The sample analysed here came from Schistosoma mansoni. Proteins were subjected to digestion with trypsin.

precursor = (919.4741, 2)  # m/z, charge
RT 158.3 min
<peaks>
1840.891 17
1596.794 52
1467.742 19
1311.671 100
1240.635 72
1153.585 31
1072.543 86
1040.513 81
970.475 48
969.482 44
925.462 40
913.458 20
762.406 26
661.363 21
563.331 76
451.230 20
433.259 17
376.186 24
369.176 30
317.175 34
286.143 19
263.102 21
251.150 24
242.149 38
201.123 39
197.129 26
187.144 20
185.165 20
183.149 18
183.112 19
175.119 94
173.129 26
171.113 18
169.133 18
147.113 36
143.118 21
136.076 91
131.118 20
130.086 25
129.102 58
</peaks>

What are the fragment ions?
175.119 = y1, 563.331 = y4, 969.482 = y8, 1040.513 = y9, 1153.585 = y10, 1240.635 = y11, 1311.671 = y12, 1467.742 = y14, 1596.794 = y15, 242.149 = b2, 1072.543 = b11-NH3, 143.118 = int(VA-CO), 171.113 = int(VA), 173.129 = int(SL-CO), 183.112 = int(SL-H2O), 201.123 = int(SL), 376.186 = int(DIF), 136.076 = Y immonium

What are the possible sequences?
IQEGVASLAGYADIFQR - almost certain

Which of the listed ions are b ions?
b2.

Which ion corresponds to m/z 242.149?
m/z 242.149 is b2: the first 2 residues (IQ), charge 1+.